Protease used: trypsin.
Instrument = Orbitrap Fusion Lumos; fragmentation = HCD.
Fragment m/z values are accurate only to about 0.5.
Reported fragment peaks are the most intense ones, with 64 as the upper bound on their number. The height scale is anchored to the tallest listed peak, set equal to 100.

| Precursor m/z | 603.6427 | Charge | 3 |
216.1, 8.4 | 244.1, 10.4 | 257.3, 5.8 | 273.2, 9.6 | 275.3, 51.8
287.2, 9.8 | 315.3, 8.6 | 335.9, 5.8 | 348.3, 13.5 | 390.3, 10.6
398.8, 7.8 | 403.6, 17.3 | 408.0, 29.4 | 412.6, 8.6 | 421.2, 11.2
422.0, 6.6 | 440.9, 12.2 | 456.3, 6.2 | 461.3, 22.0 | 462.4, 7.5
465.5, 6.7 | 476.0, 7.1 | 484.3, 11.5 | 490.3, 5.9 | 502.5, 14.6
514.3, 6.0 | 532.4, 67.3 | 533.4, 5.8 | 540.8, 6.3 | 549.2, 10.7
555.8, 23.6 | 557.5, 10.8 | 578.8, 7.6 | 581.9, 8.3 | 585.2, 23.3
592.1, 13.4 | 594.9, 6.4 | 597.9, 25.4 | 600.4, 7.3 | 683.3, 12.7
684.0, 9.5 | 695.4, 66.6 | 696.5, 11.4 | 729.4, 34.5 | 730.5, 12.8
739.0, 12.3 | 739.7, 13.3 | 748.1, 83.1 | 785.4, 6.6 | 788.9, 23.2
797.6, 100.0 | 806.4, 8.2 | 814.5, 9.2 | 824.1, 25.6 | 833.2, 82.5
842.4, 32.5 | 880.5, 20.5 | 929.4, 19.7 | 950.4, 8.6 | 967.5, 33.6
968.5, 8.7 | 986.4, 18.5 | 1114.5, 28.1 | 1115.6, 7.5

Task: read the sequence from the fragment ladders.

The precursor has m/z 603.6427 and charge 3+, which gives a neutral mass of 1807.906 Da.

We read the y series from the C-terminus, starting from water plus a proton (19.018):
y2 275.3: +256.3 = a mass that would fit K/Q + K/Q
y3 390.3: +115.0 = D
y4 461.3: +71.0 = A
y5 532.4: +71.1 = A
y6 695.4: +163.0 = Y
y8 880.5: +185.1 = perhaps A + N, or G + K/Q (order unknown)
y9 967.5: +87.0 = S
The last y ion falls 841.4 short of MH+, which corresponds to an open gap

We read the b series from the N-terminus, starting from a proton (1.007):
b? 216.1: +215.1 = perhaps K/Q + S, or N + T (order unknown)
b? 315.3: +99.2 = V
b? 600.4: +285.1 = perhaps E + R, or V + W (order unknown)
b? 729.4: +129.0 = E
b? 842.4: +113.0 = L/I
b? 929.4: +87.0 = S
b? 986.4: +57.0 = G
b? 1114.5: +128.1 = K/Q

The steps fix <215.1>V<285.1>ELSG(K/Q)YAAD<256.3>, where a mass stands for residues that they leave open. L is written for L/I.

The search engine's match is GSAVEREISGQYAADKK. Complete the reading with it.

Gap 215.1 -> GSA (215.091)
Gap 285.1 -> ER (285.144)
Gap 256.3 -> KK (256.190)
Its calculated mass is 1807.906 Da, and the precursor gives 1807.906.

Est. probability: 99%
Peak labels: 797.6 (y14²⁺); 748.1 (y13²⁺); 833.2 (y15²⁺); 532.4 (y5); 695.4 (y6); 275.3 (y2); 729.4 (b7); 967.5 (y9); 842.4 (b8); 1114.5 (b11); 597.9 (parent-H2O³⁺); 555.8 (y15³⁺); 461.3 (y4); 880.5 (y8); 929.4 (b9); 986.4 (b10); 348.3 (y6²⁺); 730.5 (b7+i); 683.3 (y12²⁺); 739.0 (y13-H2O²⁺); 440.9 (y8²⁺); 484.3 (y9²⁺); 696.5 (y6+i); 390.3 (y3); 287.2 (a4); 968.5 (y9+i); 315.3 (b4); 950.4 (y9-NH3); 216.1 (b3); 806.4 (y7-NH3); 462.4 (y4+i); 1115.6 (b11+i); 600.4 (b6); 465.5 (b9²⁺); 540.8 (y10²⁺); 514.3 (y5-H2O); 533.4 (y5+i); 257.3 (y2-H2O)